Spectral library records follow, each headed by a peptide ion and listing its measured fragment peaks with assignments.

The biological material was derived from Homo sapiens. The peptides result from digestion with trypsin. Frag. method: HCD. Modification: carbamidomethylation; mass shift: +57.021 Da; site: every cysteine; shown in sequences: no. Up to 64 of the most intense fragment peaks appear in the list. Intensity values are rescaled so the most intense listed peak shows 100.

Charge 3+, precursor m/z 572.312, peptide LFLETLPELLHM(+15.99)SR
```text
233.164;100 [a2]
499.757;81 [y8(2+)]
998.504;75 [y8]
120.081;53 [imm. F]
261.159;53 [b2]
934.510;45 [y8-CH4SO]
344.180;30 [internal LET]
326.170;24 [internal LET-H2O]
243.133;23 [internal LE]
546.242;20 [y4]
215.138;18 [internal TL]
727.881;17 [y12(2+)]
467.758;17 [y8-CH4SO(2+)]
606.823;13 [y10(2+)]
659.326;13 [y5]
187.144;13 [internal TL-CO]
671.341;12 [y11(2+)]
556.298;11 [y9(2+)]
662.338;10 [y11-H2O(2+)]
213.086;9 [internal ET-H2O]
409.186;8 [y3]
340.185;8 [internal LPE]
772.405;8 [y6]
773.419;8
185.164;8
227.101;8 [internal PE]
439.254;8
482.246;8 [y4-CH4SO]
411.259;4
718.887;4 [y12-H2O(2+)]
901.461;4 [y7]
835.483;4
454.971;3
374.243;3 [b3]
1001.494;3
769.431;3
882.516;3
199.106;3 [internal PE-CO]
630.331;3
390.200;3 [internal FLE]
213.158;3
768.430;3
231.096;3 [internal ET]
120.073;3
708.419;2
945.258;2
496.990;2
479.964;2
545.706;2
308.157;2
284.009;2
621.885;2
481.746;2
175.119;2 [y1]
314.072;2
601.462;2
457.268;2 [internal LETL]
256.542;2
169.133;2
136.074;1
195.076;1
157.133;1
166.964;1
163.072;1
```
Chance of being right: 99%

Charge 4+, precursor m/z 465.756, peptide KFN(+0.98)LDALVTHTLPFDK
```text
129.103;100 [y1-H2O]
520.280;95 [y9-H2O(2+)]
110.072;82 [imm. H]
239.115;82 [internal TH]
506.264;79 [y4]
147.114;78 [y1]
435.249;71
429.231;67 [y7(2+)]
485.775;65
619.311;58 [b5]
130.087;55 [y1-NH3]
591.316;47 [a5]
529.290;47 [y9(2+)]
120.082;47 [imm. F]
479.755;43 [y8(2+)]
732.431;43
720.396;41 [y6]
262.141;40 [y2]
690.346;40 [b6]
391.200;38 [b3]
542.315;38
470.751;36 [y8-H2O(2+)]
598.858;34
504.283;33 [b4]
157.135;33 [internal AL-CO]
363.204;33 [a3]
476.293;32
199.181;32
633.361;31
420.226;31 [y7-H2O(2+)]
338.183;28 [internal VTH]
159.077;28 [internal DA-CO]
185.165;27
662.354;27 [a6]
360.156;25 [internal PFD]
201.125;24 [internal VT]
276.172;24 [b2]
195.089;24
173.129;23 [internal VT-CO]
185.129;22 [internal AL]
564.355;22
451.270;21 [internal LVTH]
374.172;21 [b3-NH3]
970.540;19
352.200;18 [internal HTL]
409.210;18 [y3]
573.305;18
141.067;18
245.130;17 [internal PF]
217.135;16 [internal PF-CO]
869.487;15
689.400;15
322.675;14
373.187;14 [b3-H2O]
672.333;14 [b6-H2O]
199.109;14
171.113;14
248.176;13 [a2]
586.331;13
858.458;13
227.176;13
187.073;13 [internal DA]
503.317;13
345.194;12
```
Chance of being right: 99%